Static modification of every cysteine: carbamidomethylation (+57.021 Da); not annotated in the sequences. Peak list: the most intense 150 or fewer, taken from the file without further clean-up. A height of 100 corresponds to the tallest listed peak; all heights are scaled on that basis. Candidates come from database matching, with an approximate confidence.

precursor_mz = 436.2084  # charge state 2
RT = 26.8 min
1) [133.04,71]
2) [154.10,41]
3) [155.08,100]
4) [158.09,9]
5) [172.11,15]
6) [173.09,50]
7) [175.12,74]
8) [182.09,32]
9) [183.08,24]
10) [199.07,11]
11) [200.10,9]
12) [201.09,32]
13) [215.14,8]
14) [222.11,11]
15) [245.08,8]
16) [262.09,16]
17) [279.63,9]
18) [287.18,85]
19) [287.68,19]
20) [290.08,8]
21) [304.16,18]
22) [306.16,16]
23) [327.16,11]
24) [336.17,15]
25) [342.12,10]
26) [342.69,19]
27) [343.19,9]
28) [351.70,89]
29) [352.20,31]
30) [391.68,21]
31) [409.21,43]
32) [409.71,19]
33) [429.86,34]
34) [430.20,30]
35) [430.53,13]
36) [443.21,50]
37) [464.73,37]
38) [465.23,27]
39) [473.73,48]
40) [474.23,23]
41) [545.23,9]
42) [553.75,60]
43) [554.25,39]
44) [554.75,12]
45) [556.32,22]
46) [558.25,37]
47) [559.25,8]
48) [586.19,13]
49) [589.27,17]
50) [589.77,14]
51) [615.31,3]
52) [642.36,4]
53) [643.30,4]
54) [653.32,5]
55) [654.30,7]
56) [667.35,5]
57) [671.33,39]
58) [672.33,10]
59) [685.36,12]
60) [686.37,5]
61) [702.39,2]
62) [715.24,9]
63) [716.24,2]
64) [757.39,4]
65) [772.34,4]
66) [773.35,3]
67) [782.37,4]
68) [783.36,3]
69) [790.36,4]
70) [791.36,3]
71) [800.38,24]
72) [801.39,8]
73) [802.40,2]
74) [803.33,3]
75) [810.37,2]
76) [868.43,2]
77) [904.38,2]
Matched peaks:
  175.12 y1 +R
  306.16 y2 +M
  443.21 y3 +H
  558.25 y4 +D
  279.63 y4^2
  671.33 y5 +L
  336.17 y5^2
  201.09 b2 +AE
  158.09 y1-17
  653.32 y5-18
  654.30 y5-17
  782.37 y6-18
  391.68 y6-18^2
  183.08 b2-18
  173.09 a2
  559.25 y4 isotope
  672.33 y5 isotope
Plausible peptides: {"AELDHMR": "99%"}
Molecular formula: C35H58N12O12S
Precursor error: +0.5 ppm
Share of listed intensity explained: 26%
Backbone bonds with an ion: 5 of 6
Source protein: Liprin-alpha-1 (PPFIA1, Q13136)
Position in protein: 509-515
Measured neutral mass: 870.402 Da
Order not shown by the fragments: A1-E2

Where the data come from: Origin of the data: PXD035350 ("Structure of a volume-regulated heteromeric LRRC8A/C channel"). The study covers Homo sapiens and Mus musculus. Peptides were produced with trypsin as the protease. The peptides were measured on Orbitrap Exploris 480.